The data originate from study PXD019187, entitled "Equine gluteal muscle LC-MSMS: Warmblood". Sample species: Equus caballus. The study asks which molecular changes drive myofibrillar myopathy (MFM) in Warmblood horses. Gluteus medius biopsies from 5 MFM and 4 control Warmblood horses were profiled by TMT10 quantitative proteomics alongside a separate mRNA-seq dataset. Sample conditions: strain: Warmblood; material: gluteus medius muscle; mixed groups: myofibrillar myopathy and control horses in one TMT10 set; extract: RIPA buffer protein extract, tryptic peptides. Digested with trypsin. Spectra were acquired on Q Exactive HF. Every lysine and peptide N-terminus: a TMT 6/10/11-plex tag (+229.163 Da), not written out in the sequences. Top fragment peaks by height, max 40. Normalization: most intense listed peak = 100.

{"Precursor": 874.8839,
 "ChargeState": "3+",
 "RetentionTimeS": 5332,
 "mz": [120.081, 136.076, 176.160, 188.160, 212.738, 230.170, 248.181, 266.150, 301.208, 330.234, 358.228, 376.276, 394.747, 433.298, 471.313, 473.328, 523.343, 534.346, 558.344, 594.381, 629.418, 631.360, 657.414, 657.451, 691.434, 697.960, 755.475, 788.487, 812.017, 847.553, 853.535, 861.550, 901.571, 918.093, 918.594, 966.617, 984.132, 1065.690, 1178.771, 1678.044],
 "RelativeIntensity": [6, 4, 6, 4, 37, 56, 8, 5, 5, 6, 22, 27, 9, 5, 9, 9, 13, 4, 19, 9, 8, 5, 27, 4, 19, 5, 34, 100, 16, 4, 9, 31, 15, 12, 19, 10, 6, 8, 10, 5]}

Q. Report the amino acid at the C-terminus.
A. Residue: lysine (K).

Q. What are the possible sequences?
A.
* QLSVPVIAKDLVIPPAFK 99%

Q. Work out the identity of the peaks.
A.
| m/z | ion |
|---|---|
| 120.081 | Imm-F |
| 230.170 | intact tag |
| 266.150 | internal-PPA |
| 330.234 | a1 |
| 358.228 | b1 |
| 376.276 | y1 |
| 394.747 | y5(2+) |
| 471.313 | b2 |
| 523.343 | y2 |
| 558.344 | b3 |
| 594.381 | y3 |
| 629.418 | a4 |
| 657.414 | b4 |
| 691.434 | y4 |
| 697.960 | b9(2+) |
| 755.475 | b10(2+) |
| 788.487 | y5 |
| 812.017 | b11(2+) |
| 853.535 | b6 |
| 861.550 | b12(2+) |
| 901.571 | y6 |
| 918.093 | b13(2+) |
| 918.594 | b13(2+) M+1 |
| 966.617 | b7 |

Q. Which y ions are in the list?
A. y1, y2, y3, y4, y5 and y6.